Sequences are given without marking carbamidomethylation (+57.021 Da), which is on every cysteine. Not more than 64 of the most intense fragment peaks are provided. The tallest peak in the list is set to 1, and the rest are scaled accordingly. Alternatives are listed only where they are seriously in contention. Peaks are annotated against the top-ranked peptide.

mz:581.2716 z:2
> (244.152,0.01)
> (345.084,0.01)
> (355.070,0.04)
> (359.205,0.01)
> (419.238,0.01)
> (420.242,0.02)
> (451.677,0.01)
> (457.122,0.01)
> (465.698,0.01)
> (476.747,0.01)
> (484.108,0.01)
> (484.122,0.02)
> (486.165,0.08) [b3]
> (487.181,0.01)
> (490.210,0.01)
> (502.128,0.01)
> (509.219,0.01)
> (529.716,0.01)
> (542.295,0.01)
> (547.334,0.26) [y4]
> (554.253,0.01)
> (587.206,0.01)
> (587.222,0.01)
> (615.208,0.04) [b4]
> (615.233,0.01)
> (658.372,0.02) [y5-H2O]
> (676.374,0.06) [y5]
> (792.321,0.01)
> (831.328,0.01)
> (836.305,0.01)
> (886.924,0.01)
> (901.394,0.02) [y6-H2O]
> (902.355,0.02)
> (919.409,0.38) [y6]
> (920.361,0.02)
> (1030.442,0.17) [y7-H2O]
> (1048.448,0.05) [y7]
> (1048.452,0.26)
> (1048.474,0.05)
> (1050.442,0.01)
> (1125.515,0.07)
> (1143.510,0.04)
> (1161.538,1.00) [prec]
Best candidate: IEY[+79.9663]EPFRK
Probability correct: 99%
Precursor mass error: +1.7 ppm
Intensity explained: 72%
Bonds covered: 4 of 7
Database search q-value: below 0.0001
Protein match: Probable ATP-dependent RNA helicase DDX46 (DDX46, Q7L014)
Organism: Homo sapiens
Neutral mass: 1160.529 Da

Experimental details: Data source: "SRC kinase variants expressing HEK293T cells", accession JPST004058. Taxonomy: Homo sapiens. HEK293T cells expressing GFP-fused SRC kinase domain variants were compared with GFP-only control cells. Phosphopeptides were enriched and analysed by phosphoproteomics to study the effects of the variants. Sample conditions: strain: HEK293T; material: cell lysate; extract: TiO2 phosphopeptide enrichment. Proteolytic enzyme: trypsin.